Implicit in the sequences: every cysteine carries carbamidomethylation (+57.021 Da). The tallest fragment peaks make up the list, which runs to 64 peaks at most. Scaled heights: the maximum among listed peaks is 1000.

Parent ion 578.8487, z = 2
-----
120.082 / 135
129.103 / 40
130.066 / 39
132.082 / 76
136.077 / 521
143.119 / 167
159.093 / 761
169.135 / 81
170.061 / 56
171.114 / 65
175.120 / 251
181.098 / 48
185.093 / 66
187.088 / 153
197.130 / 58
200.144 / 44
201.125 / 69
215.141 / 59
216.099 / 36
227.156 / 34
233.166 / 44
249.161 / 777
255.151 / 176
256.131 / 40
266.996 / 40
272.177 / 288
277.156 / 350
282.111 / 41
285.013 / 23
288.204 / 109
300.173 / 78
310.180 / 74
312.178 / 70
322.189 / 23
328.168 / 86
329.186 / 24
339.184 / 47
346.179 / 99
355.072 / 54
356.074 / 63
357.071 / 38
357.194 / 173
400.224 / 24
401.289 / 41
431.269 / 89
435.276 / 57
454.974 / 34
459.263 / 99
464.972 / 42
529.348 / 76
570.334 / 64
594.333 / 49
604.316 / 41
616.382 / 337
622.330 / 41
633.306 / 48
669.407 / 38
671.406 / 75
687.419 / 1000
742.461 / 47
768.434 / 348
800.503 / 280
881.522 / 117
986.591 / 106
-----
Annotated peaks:
175.120  y1
288.204  y2
401.289  y3
529.348  y4
616.382  y5
687.419  y6
800.503  y7
986.591  y8
171.114  b2
357.194  b3
669.407  y6-H2O
339.184  b3-H2O
143.119  a2
570.334  parent-NH3++
216.099  int(SQ)
272.177  int(IW-CO)
300.173  int(IW)
329.186  int(SQL)
400.224  int(IASQ)
159.093  imm W
Matches:
1. GIWIASQLLR (confident, 99%)
Monoisotopic mass: 1155.6764 Da
Precursor error: +5.5 ppm
Order not fixed by the main ion series: G1-I2

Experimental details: The material is from Homo sapiens. The technique used to fragment the peptides was HCD.